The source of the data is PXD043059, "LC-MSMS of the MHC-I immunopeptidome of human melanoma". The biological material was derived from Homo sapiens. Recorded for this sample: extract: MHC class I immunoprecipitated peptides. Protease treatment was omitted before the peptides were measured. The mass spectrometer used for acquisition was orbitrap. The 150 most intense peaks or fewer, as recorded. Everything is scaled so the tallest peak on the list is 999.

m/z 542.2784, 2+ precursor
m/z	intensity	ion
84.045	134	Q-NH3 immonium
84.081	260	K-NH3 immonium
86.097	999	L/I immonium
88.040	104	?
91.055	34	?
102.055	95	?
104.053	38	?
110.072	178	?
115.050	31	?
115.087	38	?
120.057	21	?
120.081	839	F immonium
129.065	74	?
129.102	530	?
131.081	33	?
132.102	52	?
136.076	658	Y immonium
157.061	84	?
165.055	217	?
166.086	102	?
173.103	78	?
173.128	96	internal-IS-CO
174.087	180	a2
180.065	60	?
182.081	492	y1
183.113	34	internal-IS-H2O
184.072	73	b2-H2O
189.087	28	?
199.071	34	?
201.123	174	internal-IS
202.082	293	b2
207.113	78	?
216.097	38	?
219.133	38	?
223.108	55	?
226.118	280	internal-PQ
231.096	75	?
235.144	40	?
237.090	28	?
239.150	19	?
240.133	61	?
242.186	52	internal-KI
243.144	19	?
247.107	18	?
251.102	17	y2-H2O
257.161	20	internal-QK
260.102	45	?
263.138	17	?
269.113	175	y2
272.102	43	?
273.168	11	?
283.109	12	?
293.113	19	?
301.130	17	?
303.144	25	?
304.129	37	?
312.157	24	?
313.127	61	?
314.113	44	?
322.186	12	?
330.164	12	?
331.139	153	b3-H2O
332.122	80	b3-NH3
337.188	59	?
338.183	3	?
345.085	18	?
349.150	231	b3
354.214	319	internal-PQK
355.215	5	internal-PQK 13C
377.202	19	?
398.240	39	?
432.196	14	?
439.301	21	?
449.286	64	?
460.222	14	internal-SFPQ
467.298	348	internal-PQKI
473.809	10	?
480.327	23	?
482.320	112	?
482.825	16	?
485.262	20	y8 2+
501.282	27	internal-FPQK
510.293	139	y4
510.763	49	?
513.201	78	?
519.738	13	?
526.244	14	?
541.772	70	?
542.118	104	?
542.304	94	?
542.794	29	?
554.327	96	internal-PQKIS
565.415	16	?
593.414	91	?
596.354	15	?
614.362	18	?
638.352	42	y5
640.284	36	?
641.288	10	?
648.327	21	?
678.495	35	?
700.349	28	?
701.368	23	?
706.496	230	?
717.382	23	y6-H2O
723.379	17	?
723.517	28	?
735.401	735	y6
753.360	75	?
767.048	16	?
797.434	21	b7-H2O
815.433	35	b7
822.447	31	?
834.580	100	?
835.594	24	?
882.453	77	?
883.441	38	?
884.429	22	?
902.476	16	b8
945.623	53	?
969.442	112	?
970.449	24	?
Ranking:
- NSFPQKISY | 0.99
Mods: none
Elemental formula: C50H74N12O15
Bond coverage: 7 of 8
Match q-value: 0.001
Source protein: Serine/threonine-protein kinase VRK2 (VRK2, Q86Y07)
Protein positions: 414-422
Species: Homo sapiens
Precursor neutral mass: 1082.542 Da
Stretches of unproven order: K6-I7